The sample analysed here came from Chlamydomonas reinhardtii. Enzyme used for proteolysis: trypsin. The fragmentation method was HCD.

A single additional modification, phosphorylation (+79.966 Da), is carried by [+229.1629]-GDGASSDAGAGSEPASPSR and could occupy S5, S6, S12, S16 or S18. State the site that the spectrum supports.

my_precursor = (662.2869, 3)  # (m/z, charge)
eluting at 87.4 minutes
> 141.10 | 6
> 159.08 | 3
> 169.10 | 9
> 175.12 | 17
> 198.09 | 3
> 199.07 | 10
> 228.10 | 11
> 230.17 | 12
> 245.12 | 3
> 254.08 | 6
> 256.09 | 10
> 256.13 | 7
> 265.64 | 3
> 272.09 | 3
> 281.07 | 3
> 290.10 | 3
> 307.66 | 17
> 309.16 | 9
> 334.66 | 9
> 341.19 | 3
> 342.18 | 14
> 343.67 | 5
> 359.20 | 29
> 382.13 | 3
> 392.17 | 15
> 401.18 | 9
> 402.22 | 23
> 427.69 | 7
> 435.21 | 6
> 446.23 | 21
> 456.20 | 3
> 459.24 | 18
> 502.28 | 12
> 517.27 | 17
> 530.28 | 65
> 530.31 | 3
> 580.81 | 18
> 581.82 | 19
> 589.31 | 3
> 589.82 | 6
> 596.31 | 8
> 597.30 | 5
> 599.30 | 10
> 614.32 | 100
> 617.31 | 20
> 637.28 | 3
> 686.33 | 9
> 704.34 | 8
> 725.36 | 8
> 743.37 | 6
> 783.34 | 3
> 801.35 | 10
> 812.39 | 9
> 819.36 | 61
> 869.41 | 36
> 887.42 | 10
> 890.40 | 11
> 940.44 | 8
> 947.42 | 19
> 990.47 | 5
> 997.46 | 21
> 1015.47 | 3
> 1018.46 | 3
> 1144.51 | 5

S12 is the modified position, so the peptide reads [+229.1629]-GDGASSDAGAGS[+79.9663]EPASPSR. For y4+ at 446.23, y5+ at 517.27 and y6+ at 614.32, S12 gives a match and placement on S16 gives none. The observation of b7+ at 819.36, b8+ at 890.40 and b9+ at 947.42 is consistent with S12 and inconsistent with S6. Judged by y3+ at 359.20, y4+ at 446.23 and y6+ at 614.32, the fit is to S12 and not to S18.

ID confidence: 99%
Fragment matches:
  614.32 y6+
  530.28 b4+
  819.36 b7+
  869.41 y9-H3PO4+
  359.20 y3+
  402.22 b2+
  446.23 y4+
  997.46 y11-H3PO4+
  617.31 b5+
  947.42 b9+
  459.24 b3+
  175.12 y1+
  517.27 y5+
  307.66 y6++
  342.18 y3-NH3+
  230.17 whole tag
  502.28 a4+
  890.40 b8+
  599.30 b5-H2O+
  801.35 b7-H2O+
  686.33 b6-H2O+
  169.10 internal PA
  812.39 y8-H3PO4+
  596.31 y6-H2O+
  940.44 y10-H3PO4+
  704.34 b6+
  725.36 y7-H2O+
  256.13 internal PAS
  743.37 y7+
  435.21 y9-H3PO4++
  141.10 internal PA-CO
  597.30 y6-NH3+
  1144.51 b12-H3PO4+
  272.09 internal SSD-H2O
  290.10 internal SSD
  341.19 y3-H2O+
  1018.46 b10+
  159.08 internal AS
  589.31 a5+
  245.12 y2-NH3+